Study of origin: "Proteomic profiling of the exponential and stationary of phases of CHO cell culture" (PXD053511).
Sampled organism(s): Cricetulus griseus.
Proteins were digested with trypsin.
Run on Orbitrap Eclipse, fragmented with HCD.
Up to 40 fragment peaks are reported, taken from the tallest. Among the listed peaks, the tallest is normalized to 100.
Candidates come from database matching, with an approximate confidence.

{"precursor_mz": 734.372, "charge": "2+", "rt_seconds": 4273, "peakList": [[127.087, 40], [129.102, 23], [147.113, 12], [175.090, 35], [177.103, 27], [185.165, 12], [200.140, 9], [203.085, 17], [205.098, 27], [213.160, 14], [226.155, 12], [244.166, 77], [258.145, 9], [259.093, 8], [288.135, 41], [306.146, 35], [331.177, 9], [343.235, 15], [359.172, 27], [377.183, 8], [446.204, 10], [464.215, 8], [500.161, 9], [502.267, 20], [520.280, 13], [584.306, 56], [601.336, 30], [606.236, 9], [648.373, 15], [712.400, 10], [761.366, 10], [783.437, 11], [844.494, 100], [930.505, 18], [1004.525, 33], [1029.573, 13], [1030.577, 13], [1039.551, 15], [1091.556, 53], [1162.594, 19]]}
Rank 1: GFTASC[Carbamidomethyl]PVSAFVPK
Estimated probability: 0.99
Elemental formula: C67H102N16O19S | Calculated mass: 1466.7228 Da | Bond coverage: 9 of 13 | Neutral mass: 1466.729 Da
Peak assignments: 147.113 y1, 244.166 y2, 343.235 y3, 648.373 y6, 844.494 y8, 1004.525 y9, 1091.556 y10, 1162.594 y11, 205.098 b2, 306.146 b3, 377.183 b4, 464.215 b5, 129.102 y1-H2O, 226.155 y2-H2O, 288.135 b3-H2O, 359.172 b4-H2O, 446.204 b5-H2O, 606.236 b6-H2O, 177.103 a2, 258.145 VSA internal, 502.267 PVSAF internal, 601.336 PVSAFV internal
Probable co-eluting peptide: AMEEMNGKDLEGENIEIVFAKPPDQK [z=4] - 203.085 b2, 584.306 y5, 712.400 y6, 783.437 y7, 930.505 y8, 1029.573 y9